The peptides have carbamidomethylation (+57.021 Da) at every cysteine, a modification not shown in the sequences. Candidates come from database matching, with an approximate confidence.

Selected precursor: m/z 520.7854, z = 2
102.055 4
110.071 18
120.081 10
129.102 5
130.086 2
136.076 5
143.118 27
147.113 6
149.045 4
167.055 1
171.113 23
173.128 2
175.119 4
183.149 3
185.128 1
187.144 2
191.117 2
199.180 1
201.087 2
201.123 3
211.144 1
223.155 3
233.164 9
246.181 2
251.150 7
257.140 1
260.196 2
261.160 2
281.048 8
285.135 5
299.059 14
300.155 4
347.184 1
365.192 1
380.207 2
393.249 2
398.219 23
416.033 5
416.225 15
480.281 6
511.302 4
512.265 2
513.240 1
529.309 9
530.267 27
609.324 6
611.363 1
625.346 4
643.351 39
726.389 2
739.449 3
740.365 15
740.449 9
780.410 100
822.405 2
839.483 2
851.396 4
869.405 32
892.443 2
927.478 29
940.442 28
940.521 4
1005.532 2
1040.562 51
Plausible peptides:
#1 IFHLNPSGR | tentative, 60%
#2 IFHINPSGR | tentative, 40%
Neutral mass: 1039.556 Da
Assigned peaks, taking the likeliest candidate: 110.071 (imm H), 120.081 (imm F), 175.119 (y1), 223.155 (int HL-CO), 233.164 (a2), 251.150 (int HL), 257.140 (int FH-CO), 261.160 (b2), 285.135 (int FH), 365.192 (int HLN), 380.207 (b3-H2O), 398.219 (b3), 416.225 (y4), 511.302 (b4), 512.265 (int FHLN), 513.240 (y5-NH3), 530.267 (y5), 625.346 (b5), 643.351 (y6), 780.410 (y7), 927.478 (y8), 1040.562 (prec)

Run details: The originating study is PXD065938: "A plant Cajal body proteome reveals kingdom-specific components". Source species: Nicotiana benthamiana. Cleaved with trypsin. Multiply charged fragments may be listed at their singly charged m/z, since the data were charge-deconvoluted.